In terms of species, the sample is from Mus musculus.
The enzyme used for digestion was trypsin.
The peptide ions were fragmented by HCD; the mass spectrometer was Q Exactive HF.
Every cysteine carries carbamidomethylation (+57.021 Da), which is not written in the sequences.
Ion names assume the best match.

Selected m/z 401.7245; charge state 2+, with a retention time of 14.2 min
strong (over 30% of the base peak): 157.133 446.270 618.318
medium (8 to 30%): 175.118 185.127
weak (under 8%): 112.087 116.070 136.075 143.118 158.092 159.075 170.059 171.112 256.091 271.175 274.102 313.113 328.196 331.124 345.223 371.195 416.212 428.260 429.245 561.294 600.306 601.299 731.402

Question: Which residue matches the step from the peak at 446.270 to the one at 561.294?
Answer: The gap is 115.024, which matches aspartate (D), residue mass 115.027.

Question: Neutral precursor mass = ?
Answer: Using (m/z − 1.00728) × 2, the mass is 801.434 Da.

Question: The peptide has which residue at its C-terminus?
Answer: Arginine (R)

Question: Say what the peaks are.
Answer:
  175.12 y_1 +R
  345.22 y_3 +GL
  446.27 y_4 +T
  561.29 y_5 +D
  618.32 y_6 +G
  731.40 y_7 +L
  185.13 b_2 +AL
  158.09 y_1-NH3
  271.18 y_2-NH3
  328.20 y_3-NH3
  428.26 y_4-H2O
  429.25 y_4-NH3
  600.31 y_6-H2O
  157.13 a_2
  143.12 int LG-CO
  159.08 int TG
  171.11 int LG
  256.09 int GDT-H2O
  274.10 int GDT
  331.12 int GDTG
  112.09 immonium R-NH3

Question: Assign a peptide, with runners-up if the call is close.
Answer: ALGDTGLR, probability 99%

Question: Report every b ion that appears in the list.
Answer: b2.

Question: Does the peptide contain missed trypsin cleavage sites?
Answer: Zero missed sites.

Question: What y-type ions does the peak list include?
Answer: y1, y3, y4, y5, y6 and y7.

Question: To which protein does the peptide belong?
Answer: NACHT, LRR and PYD domains-containing protein 3 (Nlrp3, Q8R4B8), residues 920 to 927.